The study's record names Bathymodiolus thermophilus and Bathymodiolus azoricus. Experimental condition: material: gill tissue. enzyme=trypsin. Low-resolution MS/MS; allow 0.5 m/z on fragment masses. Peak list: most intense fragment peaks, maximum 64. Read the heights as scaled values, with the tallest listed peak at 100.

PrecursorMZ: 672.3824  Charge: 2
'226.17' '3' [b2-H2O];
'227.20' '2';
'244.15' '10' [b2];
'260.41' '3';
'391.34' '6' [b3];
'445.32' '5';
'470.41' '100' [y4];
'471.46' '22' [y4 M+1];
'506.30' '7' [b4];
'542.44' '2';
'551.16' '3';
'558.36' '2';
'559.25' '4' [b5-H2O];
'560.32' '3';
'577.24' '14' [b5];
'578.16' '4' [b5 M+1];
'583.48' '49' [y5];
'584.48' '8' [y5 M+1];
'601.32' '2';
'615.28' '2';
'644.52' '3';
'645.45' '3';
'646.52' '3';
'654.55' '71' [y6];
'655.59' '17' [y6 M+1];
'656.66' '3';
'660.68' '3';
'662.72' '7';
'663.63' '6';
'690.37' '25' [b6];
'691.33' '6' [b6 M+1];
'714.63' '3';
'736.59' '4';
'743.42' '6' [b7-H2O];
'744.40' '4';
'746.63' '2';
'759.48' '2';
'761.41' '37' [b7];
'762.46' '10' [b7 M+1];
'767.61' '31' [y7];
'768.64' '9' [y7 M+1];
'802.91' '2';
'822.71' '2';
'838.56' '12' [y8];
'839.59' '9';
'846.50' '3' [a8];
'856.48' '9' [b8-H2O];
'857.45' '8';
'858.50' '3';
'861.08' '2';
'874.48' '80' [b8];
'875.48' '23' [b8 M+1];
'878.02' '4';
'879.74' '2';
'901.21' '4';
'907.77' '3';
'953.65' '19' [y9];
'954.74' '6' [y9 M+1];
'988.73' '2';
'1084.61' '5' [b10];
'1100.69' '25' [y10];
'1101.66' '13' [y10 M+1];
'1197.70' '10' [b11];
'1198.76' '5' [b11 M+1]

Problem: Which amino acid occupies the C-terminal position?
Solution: Lysine, K.

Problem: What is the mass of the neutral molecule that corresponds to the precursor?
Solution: Neutral mass: 1342.750 Da; formula: (m/z − 1.00728) × 2.

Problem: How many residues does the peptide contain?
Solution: Peptide length = 12 residues.

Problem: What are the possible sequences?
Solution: DQFDALALPILK
Probability correct: 99%
Other contenders: none close